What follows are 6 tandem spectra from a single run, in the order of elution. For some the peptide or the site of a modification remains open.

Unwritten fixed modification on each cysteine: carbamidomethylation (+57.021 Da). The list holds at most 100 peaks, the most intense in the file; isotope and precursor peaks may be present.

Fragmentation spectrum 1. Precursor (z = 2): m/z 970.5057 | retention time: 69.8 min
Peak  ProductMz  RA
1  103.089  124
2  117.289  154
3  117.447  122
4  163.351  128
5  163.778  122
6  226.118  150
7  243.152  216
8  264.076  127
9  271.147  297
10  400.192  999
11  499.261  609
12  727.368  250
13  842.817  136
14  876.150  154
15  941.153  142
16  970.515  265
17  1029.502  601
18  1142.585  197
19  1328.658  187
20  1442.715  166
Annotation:
m/z 400.192: b3
m/z 499.261: b4
m/z 1029.502: y9
m/z 271.147: b2
m/z 727.368: b6
m/z 243.152: a2
m/z 1142.585: y10
m/z 1328.658: y12
Best match: [+26.0157]-IMEVIDAITTTAQSHQR
Confidence: 40%
Other candidates: none

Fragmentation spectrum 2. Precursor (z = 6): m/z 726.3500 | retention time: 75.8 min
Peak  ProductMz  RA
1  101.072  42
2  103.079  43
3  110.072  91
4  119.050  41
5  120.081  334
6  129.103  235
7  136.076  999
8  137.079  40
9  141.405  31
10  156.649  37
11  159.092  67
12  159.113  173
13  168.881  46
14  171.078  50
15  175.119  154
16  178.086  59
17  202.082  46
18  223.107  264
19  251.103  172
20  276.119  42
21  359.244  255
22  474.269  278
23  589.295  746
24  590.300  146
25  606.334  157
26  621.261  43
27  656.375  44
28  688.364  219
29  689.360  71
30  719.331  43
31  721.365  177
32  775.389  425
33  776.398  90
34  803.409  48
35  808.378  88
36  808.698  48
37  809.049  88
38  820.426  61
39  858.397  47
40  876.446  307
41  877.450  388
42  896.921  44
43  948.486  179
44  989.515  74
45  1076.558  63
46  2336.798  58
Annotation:
m/z 136.076: Imm-Y
m/z 589.295: y5
m/z 775.389: y7
m/z 877.450: y8 isotope
m/z 120.081: Imm-F
m/z 876.446: y8
m/z 474.269: y4
m/z 223.107: a2
m/z 359.244: y3
m/z 688.364: y6
m/z 251.103: b2
m/z 175.119: y1
m/z 590.300: y5 isotope
m/z 110.072: Imm-H
m/z 776.398: y7 isotope
m/z 202.082: internal SN
m/z 101.072: Imm-Q
m/z 137.079: Imm-Y isotope
Best match: YSNSN[+0.9840]VIMHETSQYHVQHLATFIMDKSEAITSVDDAIR selected as M+1
Confidence: 20%
Other candidates: YSN[+0.9840]SNVIMHETSQYHVQHLATFIMDKSEAITSVDDAIR selected as M+1 (prob. 15%); YSNSNVIMHETSQYHVQHLATFIMDKSEAITSVDDAIR selected as M+2 (prob. 15%)

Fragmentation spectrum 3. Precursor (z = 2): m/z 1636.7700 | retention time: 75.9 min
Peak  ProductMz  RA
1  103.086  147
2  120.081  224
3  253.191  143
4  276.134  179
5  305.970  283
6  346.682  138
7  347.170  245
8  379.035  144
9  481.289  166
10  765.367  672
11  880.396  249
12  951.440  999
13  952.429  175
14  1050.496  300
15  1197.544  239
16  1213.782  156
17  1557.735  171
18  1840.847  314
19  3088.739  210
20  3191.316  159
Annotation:
m/z 951.440: y9
m/z 765.367: y7
m/z 1840.847: y16
m/z 1050.496: y10
m/z 880.396: y8
m/z 347.170: b4
m/z 120.081: Imm-F
m/z 276.134: b3
m/z 1557.735: y14
Best match: AGFAQPSGLSLASEDPWSCLFVADSESSTVR selected as M+1
Confidence: 85%
Other candidates: none
Elemental formula: C142H215N37O50S; Intensity explained: 63%; Bond coverage: 8 of 30; From protein: NHL repeat-containing protein 2 (NHLRC2, Q8NBF2); Protein positions: 407-437

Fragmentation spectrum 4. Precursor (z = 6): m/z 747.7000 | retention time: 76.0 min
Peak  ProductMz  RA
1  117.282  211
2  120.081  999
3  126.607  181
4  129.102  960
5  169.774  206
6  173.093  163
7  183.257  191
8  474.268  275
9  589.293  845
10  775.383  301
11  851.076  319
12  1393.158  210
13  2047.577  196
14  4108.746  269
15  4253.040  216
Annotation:
m/z 120.081: Imm-F
m/z 589.293: y5
m/z 775.383: y7
m/z 474.268: y4
m/z 173.093: internal AT
Best match: KYSNSNVIMHETSQYHVQHLATFIMDKSEAITSVDDAIR selected as M+2
Confidence: 20%
Other candidates: KYSNSN[+0.9840]VIMHETSQYHVQHLATFIMDKSEAITSVDDAIR selected as M+1 (prob. 15%); KYSN[+0.9840]SNVIMHETSQYHVQHLATFIMDKSEAITSVDDAIR selected as M+1 (prob. 15%)

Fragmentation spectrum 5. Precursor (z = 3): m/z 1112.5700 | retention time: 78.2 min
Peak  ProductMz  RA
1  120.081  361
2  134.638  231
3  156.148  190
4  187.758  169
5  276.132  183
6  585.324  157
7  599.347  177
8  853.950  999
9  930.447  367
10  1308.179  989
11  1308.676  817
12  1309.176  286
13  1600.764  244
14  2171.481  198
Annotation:
m/z 853.950: y15^2
m/z 1308.179: y23^2
m/z 1308.676: y23^2 isotope
m/z 930.447: y7
m/z 120.081: Imm-F
m/z 1309.176: y23^2 2nd isotope
Best match: LGFSNSNPAQDLERVPPGLLALDNMLYFSR selected as M+1
Confidence: 50%
Other candidates: LGFSNSN[+0.9840]PAQDLERVPPGLLALDNMLYFSR (prob. 5%); LGFSN[+0.9840]SNPAQDLERVPPGLLALDNMLYFSR (prob. 5%)

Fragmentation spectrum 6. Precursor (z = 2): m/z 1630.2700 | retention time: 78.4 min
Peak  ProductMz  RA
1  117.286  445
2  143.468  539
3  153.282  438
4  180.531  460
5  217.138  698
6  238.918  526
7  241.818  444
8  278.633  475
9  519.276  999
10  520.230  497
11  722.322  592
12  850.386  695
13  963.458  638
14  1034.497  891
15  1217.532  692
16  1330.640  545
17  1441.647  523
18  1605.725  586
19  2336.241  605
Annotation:
m/z 519.276: y5
m/z 1034.497: b9
m/z 217.138: a2
m/z 850.386: b7
m/z 1217.532: y11
m/z 963.458: b8
m/z 722.322: b6
m/z 1605.725: y14
m/z 1330.640: y12
m/z 1441.647: y13-NH3
Best match: MLYDQAQLAVAYSQAFQLSGDEFYSDVAK selected as M+1
Confidence: 85%
Other candidates: none
Elemental formula: C147H216N34O48S; Intensity explained: 61%; Bond coverage: 8 of 28; From protein: Spermatogenesis-associated protein 20 (SPATA20, Q8TB22); Protein positions: 334-362

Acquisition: The sample was prepared from Homo sapiens. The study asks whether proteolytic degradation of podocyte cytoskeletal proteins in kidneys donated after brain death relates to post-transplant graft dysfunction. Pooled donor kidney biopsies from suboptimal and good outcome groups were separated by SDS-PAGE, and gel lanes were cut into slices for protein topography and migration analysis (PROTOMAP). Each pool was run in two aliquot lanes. Biopsies homogenised in RIPA with inhibitors; pools of five per outcome separated by SDS-PAGE, lanes cut into horizontal slices, in-gel reduction, alkylation and trypsin digestion; nano-UHPLC-MS/MS on Q Exactive HF, label-free. Sample details: run type: fraction series; material: kidney cortex biopsy, pooled; fraction: gel slice 09. The peptides result from digestion with trypsin. Acquired on Q Exactive HF.